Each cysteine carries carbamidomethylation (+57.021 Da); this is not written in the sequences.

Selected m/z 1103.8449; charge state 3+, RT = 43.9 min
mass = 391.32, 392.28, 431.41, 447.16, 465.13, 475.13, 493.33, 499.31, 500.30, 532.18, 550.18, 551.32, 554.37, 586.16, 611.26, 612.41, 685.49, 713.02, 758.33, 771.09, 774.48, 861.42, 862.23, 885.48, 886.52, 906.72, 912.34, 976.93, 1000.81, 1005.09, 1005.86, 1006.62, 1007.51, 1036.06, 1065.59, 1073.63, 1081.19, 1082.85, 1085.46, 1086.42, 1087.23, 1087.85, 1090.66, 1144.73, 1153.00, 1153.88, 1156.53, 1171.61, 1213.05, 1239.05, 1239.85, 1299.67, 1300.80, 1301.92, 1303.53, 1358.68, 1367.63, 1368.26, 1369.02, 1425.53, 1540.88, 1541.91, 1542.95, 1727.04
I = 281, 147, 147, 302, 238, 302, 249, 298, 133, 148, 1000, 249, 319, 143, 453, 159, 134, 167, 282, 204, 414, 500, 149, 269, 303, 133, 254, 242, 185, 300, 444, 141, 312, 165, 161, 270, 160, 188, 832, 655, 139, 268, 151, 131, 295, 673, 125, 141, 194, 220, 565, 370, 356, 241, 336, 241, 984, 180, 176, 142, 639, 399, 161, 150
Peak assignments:
1367.63 y30++
1540.88 y16+
1541.91 y16+ isotope
1299.67 y13+
1300.80 y13+ isotope
1303.53 y28++
886.52 y9+
1005.09 y21++
1153.00 y25++
758.33 y7+
885.48 b20++
976.93 y20++
1358.68 b16+
1239.05 y27++
771.09 y16++ or b26+++
1213.05 b27++
1036.06 y34+++
1727.04 y18+
1425.53 b32++ or y15-H2O+
Proposed sequence: GFSGLDGAKGDAGPAGPKGEPGSP[Oxidation]GENGAP[Oxidation]GQMGPR 0.35

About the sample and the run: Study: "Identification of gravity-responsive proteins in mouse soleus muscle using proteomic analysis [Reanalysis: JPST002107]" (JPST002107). Biological source: Mus musculus. Recorded for this sample: strain: C57BL/6J; material: soleus muscle; treatment: hypergravity. Proteolytic enzyme: trypsin. Spectra from LTQ Orbitrap Elite. Expect fragment mass errors of up to 0.5 m/z.